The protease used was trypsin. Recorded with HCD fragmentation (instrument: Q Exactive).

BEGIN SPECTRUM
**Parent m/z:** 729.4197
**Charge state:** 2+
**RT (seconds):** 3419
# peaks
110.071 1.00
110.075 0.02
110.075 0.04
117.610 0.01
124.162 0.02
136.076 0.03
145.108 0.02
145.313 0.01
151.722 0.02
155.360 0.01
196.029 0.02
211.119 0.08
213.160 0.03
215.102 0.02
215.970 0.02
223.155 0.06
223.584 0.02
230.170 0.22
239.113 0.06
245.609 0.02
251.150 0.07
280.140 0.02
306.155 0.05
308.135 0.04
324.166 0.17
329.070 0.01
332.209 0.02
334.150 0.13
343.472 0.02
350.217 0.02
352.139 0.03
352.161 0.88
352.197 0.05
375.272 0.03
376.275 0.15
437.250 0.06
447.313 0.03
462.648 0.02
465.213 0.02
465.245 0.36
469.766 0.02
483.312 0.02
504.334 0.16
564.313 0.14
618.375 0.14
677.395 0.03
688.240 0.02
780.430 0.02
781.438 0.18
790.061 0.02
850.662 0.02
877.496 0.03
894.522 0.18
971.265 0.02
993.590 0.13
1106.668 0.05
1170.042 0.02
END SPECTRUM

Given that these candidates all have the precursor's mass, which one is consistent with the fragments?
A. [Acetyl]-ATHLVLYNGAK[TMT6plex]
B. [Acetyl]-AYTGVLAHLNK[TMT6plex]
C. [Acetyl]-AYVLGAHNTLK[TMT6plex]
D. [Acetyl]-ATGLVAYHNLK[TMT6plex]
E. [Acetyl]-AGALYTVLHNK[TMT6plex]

Pick A, [Acetyl]-ATHLVLYNGAK[TMT6plex].

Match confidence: 99%
Annotation: imm. H (110.071), b(3)+ (352.161), b(4)+ (465.245), tag ion (230.170), y(5)+ (781.438), y(6)+ (894.522), a(3)+ (324.166), y(3)+ (504.334), y(1)+ (376.275), b(5)+ (564.313), y(4)+ (618.375), b(3)-H2O+ (334.150), y(7)+ (993.590), int. TH-CO (211.119), int. HL (251.150), int. TH (239.113), int. HL-CO (223.155), a(4)+ (437.250), y(8)+ (1106.668), int. THL (352.197), y(2)+ (447.313), b(6)+ (677.395), y(6)-NH3+ (877.496), int. LV (213.160), imm. Y (136.076), int. HLV (350.217), b(2)+ (215.102)